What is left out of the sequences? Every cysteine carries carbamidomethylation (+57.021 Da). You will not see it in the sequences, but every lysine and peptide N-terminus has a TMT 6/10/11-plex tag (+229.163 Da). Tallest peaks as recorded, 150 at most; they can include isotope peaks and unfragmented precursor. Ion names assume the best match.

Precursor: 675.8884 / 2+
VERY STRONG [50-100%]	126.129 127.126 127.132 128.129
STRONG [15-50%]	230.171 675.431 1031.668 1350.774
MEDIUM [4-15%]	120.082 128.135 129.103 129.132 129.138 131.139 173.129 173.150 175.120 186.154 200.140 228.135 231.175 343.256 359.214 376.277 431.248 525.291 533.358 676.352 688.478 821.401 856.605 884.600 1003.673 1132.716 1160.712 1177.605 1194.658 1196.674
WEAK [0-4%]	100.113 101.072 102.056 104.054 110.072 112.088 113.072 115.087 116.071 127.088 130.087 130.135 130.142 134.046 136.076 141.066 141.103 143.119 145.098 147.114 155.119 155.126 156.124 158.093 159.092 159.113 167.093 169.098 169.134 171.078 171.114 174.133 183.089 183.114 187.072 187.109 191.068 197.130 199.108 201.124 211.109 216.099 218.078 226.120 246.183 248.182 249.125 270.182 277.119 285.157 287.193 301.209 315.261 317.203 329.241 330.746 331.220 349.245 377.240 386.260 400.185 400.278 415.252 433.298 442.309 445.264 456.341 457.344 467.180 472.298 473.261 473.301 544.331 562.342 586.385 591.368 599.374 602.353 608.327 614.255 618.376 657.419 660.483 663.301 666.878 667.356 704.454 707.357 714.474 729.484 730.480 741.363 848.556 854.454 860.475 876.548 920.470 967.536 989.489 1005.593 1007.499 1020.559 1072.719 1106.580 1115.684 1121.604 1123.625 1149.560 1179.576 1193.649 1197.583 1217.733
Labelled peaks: 134.046 y1; 191.068 y2; 467.180 y4; 663.301 y6; 1020.559 y7; 331.220 b1; 688.478 b2; 884.600 b4; 1031.668 b5; 1160.712 b6; 1217.733 b7; 660.483 a2; 856.605 a4; 1003.673 a5; 1132.716 a6; 666.878 precursor-H2O^2; 1350.774 precursor; 102.056 immonium E; 120.082 immonium F; 230.171 intact tag; 126.129 tag reporter; 127.126 tag reporter; 127.132 tag reporter; 128.129 tag reporter; 128.135 tag reporter; 129.132 tag reporter; 129.138 tag reporter; 130.135 tag reporter; 130.142 tag reporter; 131.139 tag reporter; 231.175 intact tag isotope
Potential peptides:
1) TKPVFEGD, 98%
Modifications: only the fixed ones
Chemical formula: C56[13C]8H101N11[15N]2O18
Calculated mass: 1349.7597 Da
Intensity explained: 61%
Cleavages seen: 6 of 7
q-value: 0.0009
Source protein: Enoyl-CoA hydratase family protein (abmC, Q0K8X3)
Protein positions: 276-283
Species: Cupriavidus necator
Measured neutral mass: 1349.762 Da
Residues the ladder does not order: P3-V4

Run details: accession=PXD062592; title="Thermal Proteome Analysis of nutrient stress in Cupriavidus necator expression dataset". The biological material was derived from Cupriavidus necator H16. Experimental condition: strain: H16; material: cells. Enzyme used for proteolysis: trypsin. The measurements were made on Q Exactive. Peaks come from MaxQuant's processed lists, in which most multiply charged fragments are given as 1+.